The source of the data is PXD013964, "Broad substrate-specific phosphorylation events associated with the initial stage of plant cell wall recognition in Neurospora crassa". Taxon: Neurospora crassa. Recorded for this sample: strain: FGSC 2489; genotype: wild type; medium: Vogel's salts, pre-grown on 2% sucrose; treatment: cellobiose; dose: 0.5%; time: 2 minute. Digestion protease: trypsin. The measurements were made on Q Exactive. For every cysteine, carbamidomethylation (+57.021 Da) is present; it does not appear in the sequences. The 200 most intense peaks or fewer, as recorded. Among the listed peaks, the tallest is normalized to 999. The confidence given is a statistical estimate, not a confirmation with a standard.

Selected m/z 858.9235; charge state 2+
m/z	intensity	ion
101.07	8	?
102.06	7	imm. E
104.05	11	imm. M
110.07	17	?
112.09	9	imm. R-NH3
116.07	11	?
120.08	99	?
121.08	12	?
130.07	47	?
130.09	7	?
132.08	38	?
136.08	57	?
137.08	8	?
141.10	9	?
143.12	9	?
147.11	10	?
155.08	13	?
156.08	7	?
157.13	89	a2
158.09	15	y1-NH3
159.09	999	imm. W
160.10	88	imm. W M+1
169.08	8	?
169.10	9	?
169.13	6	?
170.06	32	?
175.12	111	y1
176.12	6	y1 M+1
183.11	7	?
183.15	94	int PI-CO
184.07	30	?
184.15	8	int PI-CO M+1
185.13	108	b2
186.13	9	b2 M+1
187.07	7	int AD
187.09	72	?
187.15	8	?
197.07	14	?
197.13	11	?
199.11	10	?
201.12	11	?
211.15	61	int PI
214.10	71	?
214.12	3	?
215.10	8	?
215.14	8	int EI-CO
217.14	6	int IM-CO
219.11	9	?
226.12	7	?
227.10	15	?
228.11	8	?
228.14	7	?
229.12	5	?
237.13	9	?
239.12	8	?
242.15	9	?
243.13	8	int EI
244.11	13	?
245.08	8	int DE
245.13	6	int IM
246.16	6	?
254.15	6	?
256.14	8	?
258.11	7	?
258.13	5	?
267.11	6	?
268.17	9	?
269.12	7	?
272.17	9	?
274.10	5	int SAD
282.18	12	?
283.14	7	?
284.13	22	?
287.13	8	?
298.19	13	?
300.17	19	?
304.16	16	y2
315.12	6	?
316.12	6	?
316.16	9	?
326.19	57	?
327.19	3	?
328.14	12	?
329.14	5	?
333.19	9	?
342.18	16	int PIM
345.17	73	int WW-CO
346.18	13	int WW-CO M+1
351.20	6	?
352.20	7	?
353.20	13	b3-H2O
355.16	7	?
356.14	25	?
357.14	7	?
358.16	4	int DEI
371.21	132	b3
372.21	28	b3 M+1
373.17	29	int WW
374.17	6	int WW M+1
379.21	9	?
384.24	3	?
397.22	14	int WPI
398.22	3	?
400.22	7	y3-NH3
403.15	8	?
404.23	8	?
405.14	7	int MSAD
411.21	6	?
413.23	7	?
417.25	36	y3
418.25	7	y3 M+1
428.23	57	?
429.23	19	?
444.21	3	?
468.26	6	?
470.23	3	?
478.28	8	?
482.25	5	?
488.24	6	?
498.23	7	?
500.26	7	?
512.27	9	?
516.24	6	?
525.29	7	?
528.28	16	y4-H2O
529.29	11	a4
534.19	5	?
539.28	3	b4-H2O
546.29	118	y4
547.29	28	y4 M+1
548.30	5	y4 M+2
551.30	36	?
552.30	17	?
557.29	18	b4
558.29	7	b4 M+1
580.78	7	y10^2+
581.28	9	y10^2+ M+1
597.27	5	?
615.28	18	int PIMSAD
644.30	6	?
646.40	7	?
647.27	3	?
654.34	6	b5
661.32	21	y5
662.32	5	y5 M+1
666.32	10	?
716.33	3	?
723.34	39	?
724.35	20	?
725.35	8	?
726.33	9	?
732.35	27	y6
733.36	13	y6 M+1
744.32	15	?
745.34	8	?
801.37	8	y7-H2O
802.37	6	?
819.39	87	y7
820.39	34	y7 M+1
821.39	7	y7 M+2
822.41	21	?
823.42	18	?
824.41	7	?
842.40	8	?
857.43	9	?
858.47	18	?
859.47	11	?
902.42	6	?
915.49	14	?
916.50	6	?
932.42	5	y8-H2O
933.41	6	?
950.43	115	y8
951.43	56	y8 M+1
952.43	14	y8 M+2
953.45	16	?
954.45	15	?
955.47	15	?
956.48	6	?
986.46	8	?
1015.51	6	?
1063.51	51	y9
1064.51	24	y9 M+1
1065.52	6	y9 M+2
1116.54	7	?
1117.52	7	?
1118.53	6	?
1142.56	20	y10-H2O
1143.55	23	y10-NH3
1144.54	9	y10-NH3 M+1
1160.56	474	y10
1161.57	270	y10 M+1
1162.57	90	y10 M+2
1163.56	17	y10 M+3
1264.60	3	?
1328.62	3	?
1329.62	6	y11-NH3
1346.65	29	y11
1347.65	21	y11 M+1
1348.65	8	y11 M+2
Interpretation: ALWWPIMSADEIER (near certain)
Modifications: none | Elemental formula: C79H117N19O22S | Theoretical neutral mass: 1715.8341 Da | Bond coverage: 12 of 13 | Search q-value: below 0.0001 | Protein match: NADH-ubiquinone oxidoreductase 40 kDa subunit, mitochondrial (nuo40, P25284) | Protein positions: 301-314 | Stretches of unproven order: A1-L2